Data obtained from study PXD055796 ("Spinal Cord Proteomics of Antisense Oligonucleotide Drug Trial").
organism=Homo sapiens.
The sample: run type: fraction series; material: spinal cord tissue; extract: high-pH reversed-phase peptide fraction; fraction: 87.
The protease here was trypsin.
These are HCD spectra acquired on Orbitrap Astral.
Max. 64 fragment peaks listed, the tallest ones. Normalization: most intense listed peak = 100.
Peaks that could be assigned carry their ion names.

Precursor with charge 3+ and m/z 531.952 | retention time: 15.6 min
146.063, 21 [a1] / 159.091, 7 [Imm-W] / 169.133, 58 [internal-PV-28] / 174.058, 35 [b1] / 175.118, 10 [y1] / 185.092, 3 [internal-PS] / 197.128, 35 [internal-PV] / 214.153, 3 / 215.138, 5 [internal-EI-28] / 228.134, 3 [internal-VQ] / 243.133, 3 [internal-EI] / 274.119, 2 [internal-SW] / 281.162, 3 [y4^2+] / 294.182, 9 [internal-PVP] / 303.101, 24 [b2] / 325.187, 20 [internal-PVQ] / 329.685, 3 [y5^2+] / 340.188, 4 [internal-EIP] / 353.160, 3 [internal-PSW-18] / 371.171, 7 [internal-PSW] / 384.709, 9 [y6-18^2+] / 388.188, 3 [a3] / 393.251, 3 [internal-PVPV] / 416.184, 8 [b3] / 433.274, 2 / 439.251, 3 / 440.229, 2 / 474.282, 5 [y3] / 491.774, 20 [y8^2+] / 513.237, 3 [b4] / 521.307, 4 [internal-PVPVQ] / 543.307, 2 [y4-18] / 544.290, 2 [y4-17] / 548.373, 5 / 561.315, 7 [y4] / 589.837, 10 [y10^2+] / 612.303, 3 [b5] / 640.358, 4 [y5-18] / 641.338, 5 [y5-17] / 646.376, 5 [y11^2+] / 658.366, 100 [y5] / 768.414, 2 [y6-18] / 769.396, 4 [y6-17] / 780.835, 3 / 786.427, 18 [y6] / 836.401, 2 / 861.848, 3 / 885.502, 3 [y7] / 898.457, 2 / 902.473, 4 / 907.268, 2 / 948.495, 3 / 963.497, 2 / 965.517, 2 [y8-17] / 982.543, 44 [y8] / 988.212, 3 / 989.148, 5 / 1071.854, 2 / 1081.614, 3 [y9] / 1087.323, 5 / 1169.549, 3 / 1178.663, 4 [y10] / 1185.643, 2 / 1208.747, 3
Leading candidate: (+42.01)-MEIPVPVQPSWLR 99%
Modified residues: acetylation on the N-terminus; Elemental formula: C74H116N18O19S; Monoisotopic mass: 1592.8385 Da; Bond coverage: 11 of 12; Protein: Heat shock protein beta-6 (HSPB6, O14558); Organism: Homo sapiens; Measured neutral mass: 1592.834 Da